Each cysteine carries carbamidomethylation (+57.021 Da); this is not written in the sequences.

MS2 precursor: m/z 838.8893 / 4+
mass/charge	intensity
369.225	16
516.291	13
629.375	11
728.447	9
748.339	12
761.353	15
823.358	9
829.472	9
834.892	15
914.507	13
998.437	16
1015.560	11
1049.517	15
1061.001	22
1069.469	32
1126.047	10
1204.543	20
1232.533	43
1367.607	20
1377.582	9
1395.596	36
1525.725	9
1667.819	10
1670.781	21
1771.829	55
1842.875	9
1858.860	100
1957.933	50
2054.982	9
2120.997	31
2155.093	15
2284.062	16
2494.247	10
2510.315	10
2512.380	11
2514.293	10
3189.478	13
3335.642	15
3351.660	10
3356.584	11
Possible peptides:
* YGENPHQTAAYYVSTFENGAMKDFEQLGGK	very likely, 90%
Formula: C149H214N38O49S; Theoretical neutral mass: 3351.5143 Da; Bonds covered: 8 of 29; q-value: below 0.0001; Organism: Chryseobacterium nematophagum; Order not shown by the fragments: G2-A9, F16-K30
Assigned peaks: 1670.781 [y15], 1771.829 [y16], 1858.860 [y17], 1957.933 [y18], 2120.997 [y19], 1061.001 [y19(2+)], 2284.062 [y20], 3189.478 [y29], 998.437 [b9], 1069.469 [b10], 1232.533 [b11], 1395.596 [b12], 1377.582 [b12-18], 1204.543 [a11], 1367.607 [a12]

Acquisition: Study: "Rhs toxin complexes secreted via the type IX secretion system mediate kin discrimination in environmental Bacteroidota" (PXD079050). The analysed material came from Chryseobacterium nematophagum. Conditions of this sample: material: culture supernatant (secreted proteins); time: overnight culture; extract: TCA precipitation. Protease for the digest: trypsin. Instrument for these spectra: timsTOF HT.